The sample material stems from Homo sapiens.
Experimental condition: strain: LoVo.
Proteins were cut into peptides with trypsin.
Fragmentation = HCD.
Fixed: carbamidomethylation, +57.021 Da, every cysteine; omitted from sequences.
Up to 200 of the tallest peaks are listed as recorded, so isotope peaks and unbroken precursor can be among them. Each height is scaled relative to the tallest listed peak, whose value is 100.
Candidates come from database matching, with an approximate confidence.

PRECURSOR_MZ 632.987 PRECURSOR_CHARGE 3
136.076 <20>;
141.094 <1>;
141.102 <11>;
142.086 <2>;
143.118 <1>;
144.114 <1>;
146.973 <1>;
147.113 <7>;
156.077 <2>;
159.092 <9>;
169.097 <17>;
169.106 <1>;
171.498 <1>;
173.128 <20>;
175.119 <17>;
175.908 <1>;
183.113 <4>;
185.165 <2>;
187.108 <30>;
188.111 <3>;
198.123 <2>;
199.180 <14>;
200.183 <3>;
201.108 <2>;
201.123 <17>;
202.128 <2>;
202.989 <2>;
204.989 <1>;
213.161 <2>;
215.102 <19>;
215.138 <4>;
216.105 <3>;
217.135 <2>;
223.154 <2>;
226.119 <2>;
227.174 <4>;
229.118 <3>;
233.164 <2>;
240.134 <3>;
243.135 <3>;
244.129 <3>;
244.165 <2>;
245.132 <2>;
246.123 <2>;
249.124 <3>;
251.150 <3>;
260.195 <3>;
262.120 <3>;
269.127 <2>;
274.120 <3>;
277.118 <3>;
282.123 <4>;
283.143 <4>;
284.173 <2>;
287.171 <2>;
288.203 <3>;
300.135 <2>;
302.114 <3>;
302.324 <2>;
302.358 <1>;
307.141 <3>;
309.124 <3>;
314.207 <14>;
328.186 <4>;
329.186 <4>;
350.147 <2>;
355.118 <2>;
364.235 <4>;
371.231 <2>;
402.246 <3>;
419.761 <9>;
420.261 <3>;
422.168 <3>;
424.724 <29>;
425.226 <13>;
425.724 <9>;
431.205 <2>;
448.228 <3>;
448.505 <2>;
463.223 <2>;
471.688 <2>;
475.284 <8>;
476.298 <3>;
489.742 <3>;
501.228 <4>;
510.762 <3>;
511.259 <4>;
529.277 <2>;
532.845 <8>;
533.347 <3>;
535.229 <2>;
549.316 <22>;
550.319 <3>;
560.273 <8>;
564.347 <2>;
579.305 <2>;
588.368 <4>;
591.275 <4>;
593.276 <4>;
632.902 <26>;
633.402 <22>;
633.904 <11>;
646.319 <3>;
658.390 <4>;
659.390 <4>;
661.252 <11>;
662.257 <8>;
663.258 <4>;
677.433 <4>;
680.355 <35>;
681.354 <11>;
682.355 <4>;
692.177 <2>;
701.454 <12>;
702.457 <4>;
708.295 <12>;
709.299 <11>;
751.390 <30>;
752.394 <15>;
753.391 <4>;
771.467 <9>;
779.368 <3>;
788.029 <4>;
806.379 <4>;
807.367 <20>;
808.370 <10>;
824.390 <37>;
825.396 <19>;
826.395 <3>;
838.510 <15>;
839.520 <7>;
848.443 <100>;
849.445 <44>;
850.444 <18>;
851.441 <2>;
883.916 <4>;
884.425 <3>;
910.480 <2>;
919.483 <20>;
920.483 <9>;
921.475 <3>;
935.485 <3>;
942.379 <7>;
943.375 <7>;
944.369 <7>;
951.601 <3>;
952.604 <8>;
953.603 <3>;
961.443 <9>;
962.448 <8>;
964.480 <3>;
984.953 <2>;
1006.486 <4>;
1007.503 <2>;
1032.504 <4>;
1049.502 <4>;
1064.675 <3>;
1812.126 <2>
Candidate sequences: {"KDWYDVK(+43.01)APAMFNIR": 0.99}
PTMs: carbamylation on K7
Chemical formula: C87H129N23O23S
Intensity explained: 53%
Protein: Small ribosomal subunit protein eS1 (RPS3A, P61247)
Protein positions: 28-42
Neutral mass: 1895.939 Da
Ions assigned:
136.08 → imm. Y
141.10 → internal-AP-CO
159.09 → imm. W
169.10 → internal-AP
175.12 → y1
187.11 → internal-DV-CO
188.11 → internal-DV-CO iso1
215.10 → internal-DV
216.11 → internal-DV iso1
226.12 → b2-H2O
240.13 → internal-APA
244.13 → b2
262.12 → internal-FN
274.12 → internal-DW-CO
288.20 → y2
300.14 → internal-PAM
302.11 → internal-DW
402.25 → y3
424.72 → y7²⁺
425.23 → y7²⁺ iso1
425.72 → y7²⁺ iso2
489.74 → b7²⁺
549.32 → y4
550.32 → y4 iso1
593.28 → b4
680.36 → y5
681.35 → y5 iso1
682.36 → y5 iso2
708.30 → b5
709.30 → b5 iso1
751.39 → y6
752.39 → y6 iso1
753.39 → y6 iso2
779.37 → a6
807.37 → b6
808.37 → b6 iso1
848.44 → y7
849.45 → y7 iso1
850.44 → y7 iso2
851.44 → y7 iso3
919.48 → y8
920.48 → y8 iso1
961.44 → b7-NH3
962.45 → b7-NH3 iso1
1049.50 → b8